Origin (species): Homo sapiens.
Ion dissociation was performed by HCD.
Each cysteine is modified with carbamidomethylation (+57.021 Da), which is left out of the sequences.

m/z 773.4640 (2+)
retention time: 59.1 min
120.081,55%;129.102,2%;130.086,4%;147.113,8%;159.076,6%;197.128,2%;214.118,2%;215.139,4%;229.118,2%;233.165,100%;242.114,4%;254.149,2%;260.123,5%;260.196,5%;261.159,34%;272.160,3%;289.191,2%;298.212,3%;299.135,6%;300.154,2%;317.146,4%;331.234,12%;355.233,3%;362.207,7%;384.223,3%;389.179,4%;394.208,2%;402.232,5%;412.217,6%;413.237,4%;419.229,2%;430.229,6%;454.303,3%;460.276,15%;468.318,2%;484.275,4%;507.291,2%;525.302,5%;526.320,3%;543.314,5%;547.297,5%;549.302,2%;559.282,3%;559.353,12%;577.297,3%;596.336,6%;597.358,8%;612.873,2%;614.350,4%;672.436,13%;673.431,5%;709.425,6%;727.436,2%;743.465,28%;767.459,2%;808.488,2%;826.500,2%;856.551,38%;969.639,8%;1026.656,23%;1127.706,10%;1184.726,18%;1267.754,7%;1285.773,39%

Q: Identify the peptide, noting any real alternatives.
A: FITGTGILALVEALK (prob. 99%)

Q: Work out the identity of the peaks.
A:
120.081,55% Imm-F;129.102,2% y1-H2O;130.086,4% y1-NH3;147.113,8% y1;159.076,6% internal TG;197.128,2% internal IT-H2O;214.118,2% ?;215.139,4% internal IT;229.118,2% internal VE;233.165,100% a2;242.114,4% internal TGT-H2O;254.149,2% internal ITG-H2O;260.123,5% internal TGT;260.196,5% y2;261.159,34% b2;272.160,3% internal ITG;289.191,2% ?;298.212,3% internal ILA;299.135,6% ?;300.154,2% internal VEA;317.146,4% internal TGTG;331.234,12% y3;355.233,3% internal GILA;362.207,7% b3;384.223,3% ?;389.179,4% ?;394.208,2% ?;402.232,5% ?;412.217,6% ?;413.237,4% internal ALVE;419.229,2% b4;430.229,6% ?;454.303,3% ?;460.276,15% y4;468.318,2% ?;484.275,4% ?;507.291,2% ?;525.302,5% ?;526.320,3% ?;543.314,5% ?;547.297,5% ?;549.302,2% a6;559.282,3% b6-H2O;559.353,12% ?;577.297,3% b6;596.336,6% ?;597.358,8% ?;612.873,2% ?;614.350,4% ?;672.436,13% ?;673.431,5% ?;709.425,6% ?;727.436,2% ?;743.465,28% y7;767.459,2% ?;808.488,2% ?;826.500,2% ?;856.551,38% y8;969.639,8% y9;1026.656,23% y10;1127.706,10% y11;1184.726,18% y12;1267.754,7% y13-H2O;1285.773,39% y13